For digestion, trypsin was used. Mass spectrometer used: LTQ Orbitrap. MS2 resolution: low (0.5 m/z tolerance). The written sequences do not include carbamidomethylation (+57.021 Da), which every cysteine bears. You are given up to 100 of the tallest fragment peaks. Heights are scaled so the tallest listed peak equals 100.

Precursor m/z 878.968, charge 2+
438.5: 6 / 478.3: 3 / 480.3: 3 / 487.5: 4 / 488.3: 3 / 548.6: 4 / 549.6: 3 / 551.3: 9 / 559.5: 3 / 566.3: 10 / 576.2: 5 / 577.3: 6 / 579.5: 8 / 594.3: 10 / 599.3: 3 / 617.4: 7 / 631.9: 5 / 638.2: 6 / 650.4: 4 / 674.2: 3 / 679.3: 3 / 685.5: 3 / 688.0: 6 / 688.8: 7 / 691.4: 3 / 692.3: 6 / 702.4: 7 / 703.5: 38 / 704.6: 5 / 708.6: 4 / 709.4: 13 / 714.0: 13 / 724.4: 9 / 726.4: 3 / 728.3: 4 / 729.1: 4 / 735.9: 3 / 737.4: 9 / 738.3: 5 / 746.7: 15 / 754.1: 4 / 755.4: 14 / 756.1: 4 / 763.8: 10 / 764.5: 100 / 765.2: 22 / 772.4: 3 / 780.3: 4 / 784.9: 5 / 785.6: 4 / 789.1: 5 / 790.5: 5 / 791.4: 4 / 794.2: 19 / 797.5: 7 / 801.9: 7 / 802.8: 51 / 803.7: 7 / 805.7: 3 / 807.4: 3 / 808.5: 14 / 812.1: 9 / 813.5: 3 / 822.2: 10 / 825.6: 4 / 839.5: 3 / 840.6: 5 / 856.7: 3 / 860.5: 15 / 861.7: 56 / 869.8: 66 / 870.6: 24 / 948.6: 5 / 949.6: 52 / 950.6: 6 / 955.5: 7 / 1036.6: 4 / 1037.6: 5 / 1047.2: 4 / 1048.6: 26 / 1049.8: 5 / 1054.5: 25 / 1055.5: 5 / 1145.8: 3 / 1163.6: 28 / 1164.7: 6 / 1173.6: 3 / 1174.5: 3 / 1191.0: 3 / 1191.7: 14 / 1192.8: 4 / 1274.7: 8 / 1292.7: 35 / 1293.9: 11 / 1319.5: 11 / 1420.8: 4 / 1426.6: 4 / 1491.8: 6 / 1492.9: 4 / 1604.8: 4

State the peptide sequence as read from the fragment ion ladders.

Precursor neutral mass is 1755.921 Da (m/z 878.968, charge state 2+).

y series read C-terminus first; origin at water plus a proton (19.018):
y? 438.5: +419.5 = residues not identified by this step
y? 566.3: +127.8 = K/Q
y? 703.5: +137.2 = H
y? 949.6: +246.1 = maybe D + M, or F + V, or M(+15.99) + V; order not shown
y? 1048.6: +99.0 = V
y? 1163.6: +115.0 = D
y? 1292.7: +129.1 = E
Step from the final y ion to the whole peptide (MH+): 464.2 = residues not identified by this step

Series: b; read from: N-terminus; start: a proton (1.007):
b? 594.3: +593.3 = residues not identified by this step
b? 709.4: +115.1 = D
b? 808.5: +99.1 = V
b? 955.5: +147.0 = F
b? 1054.5: +99.0 = V
b? 1191.7: +137.2 = H
b? 1319.5: +127.8 = K/Q
b? 1420.8: +101.3 = T
b? 1491.8: +71.0 = A
b? 1604.8: +113.0 = L/I
Going from the last b ion to the whole peptide (MH+ minus water): 134.1 = residues not identified by this step

Together the steps give [464.2]EDVFVH(K/Q)TAL[134.1], with each open stretch written as its mass. I and L are not distinguished.

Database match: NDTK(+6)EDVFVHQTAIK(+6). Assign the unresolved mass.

NDTK(+6) weighs 464.233, for the gap of 464.2.
K(+6) weighs 134.115, for the gap of 134.1.
Total: 1755.919 Da calculated, 1755.921 Da from the precursor.

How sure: 99%
Matched peaks: 438.5 (y4) | 566.3 (y5) | 703.5 (y6) | 949.6 (y8) | 1048.6 (y9) | 1163.6 (y10) | 1292.7 (y11) | 714.0 (y12(2+)) | 764.5 (y13(2+)) | 822.2 (y14(2+)) | 594.3 (b5) | 709.4 (b6) | 808.5 (b7) | 955.5 (b8) | 1054.5 (b9) | 1191.7 (b10) | 1319.5 (b11) | 1420.8 (b12) | 1491.8 (b13) | 746.7 (b13(2+)) | 1604.8 (b14) | 685.5 (y6-18) | 1274.7 (y11-18) | 576.2 (b5-18) | 577.3 (b5-17) | 691.4 (b6-18) | 692.3 (b6-17) | 790.5 (b7-18) | 1036.6 (b9-18) | 1037.6 (b9-17) | 1173.6 (b10-18) | 1174.5 (b10-17) | 802.8 (y7 or b14(2+)) | 869.8 (precursor-18(2+)) | 704.6 (y6 iso1) | 950.6 (y8 iso1) | 1049.8 (y9 iso1) | 1055.5 (b9 iso1) | 1164.7 (y10 iso1) | 1192.8 (b10 iso1) | 1293.9 (y11 iso1) | 1492.9 (b13 iso1)